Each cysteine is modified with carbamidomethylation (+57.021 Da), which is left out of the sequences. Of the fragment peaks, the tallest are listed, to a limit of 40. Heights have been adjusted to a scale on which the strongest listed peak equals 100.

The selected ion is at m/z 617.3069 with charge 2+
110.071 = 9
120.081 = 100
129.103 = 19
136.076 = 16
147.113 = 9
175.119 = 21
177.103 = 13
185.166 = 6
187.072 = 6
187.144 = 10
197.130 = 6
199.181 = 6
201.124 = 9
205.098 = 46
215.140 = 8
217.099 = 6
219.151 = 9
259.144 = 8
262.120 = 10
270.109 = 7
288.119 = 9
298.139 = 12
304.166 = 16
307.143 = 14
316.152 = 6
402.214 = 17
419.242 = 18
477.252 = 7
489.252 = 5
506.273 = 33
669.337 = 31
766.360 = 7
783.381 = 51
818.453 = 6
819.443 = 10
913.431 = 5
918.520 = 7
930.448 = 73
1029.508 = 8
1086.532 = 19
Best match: FGVFNYSPFR
ID confidence: very strong
Modified residues: none
Theoretical neutral mass: 1232.5978 Da
Error: +1.1 ppm
Bond coverage: 8 of 9
Protein match: MYND-type zinc finger-containing chromatin reader ZMYND8 (ZMYND8, Q9ULU4)
Measured neutral mass: 1232.599 Da
Explained peaks: 120.08 -> imm. F; 136.08 -> imm. Y; 175.12 -> y1; 177.10 -> a2; 205.10 -> b2; 262.12 -> int. FN; 304.17 -> b3; 402.21 -> y3-17; 419.24 -> y3; 506.27 -> y4; 669.34 -> y5; 766.36 -> y6-17; 783.38 -> y6; 913.43 -> y7-17; 930.45 -> y7; 1029.51 -> y8; 1086.53 -> y9

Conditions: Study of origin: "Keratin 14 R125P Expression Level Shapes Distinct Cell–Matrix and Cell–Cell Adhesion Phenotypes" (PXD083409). Sample species: Homo sapiens. Recorded for this sample: material: integrin adhesion complexes from keratinocytes; time: 72 h culture; extract: DTBP-crosslinked integrin adhesion complex isolation, in-gel trypsin digestion. Digestion enzyme: trypsin. Acquisition instrument: Q Exactive HF.